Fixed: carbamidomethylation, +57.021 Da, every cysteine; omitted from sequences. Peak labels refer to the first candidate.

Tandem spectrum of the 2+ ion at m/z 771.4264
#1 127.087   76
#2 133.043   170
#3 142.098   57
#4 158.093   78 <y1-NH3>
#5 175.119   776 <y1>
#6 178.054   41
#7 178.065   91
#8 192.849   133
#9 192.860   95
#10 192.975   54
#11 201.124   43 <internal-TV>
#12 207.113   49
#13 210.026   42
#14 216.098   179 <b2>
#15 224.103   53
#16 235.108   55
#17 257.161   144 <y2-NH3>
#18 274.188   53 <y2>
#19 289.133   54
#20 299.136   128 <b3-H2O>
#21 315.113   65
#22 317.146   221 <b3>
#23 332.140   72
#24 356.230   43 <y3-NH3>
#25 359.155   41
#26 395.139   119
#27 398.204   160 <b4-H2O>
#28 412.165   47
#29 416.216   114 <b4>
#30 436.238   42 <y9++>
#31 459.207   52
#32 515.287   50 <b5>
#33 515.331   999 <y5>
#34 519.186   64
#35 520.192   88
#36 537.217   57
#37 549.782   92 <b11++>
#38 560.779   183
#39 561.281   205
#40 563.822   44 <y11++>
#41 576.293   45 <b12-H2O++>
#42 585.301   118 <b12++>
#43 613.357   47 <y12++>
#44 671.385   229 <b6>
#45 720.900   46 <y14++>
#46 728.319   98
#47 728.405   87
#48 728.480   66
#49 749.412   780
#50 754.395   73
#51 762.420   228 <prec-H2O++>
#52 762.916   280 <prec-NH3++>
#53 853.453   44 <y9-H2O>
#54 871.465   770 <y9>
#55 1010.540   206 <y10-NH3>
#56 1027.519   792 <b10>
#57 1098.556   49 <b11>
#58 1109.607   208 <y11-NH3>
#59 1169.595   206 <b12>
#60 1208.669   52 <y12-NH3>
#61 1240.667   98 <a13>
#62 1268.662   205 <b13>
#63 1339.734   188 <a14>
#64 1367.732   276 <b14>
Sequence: TNTVVRPGSDAAVVR - firm, 99%
Mods: none
Chemical formula: C64H112N22O22
Theoretical neutral mass: 1540.8322 Da
Error: +3.9 ppm
Bonds covered: 11 of 14
From protein: Phosphoribosylformylglycinamidine synthase subunit PurL (purL, A0A0S4KUH1)
Position in protein: 428-442
Protein's organism: Candidatus Nitrospira
Residues the ladder does not order: P7-D10

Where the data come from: The sample comes from Candidatus Nitrospira inopinata. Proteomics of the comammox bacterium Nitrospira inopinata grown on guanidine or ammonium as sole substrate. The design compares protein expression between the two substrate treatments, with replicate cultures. The protease used was trypsin. Acquired on Q Exactive HF with HCD.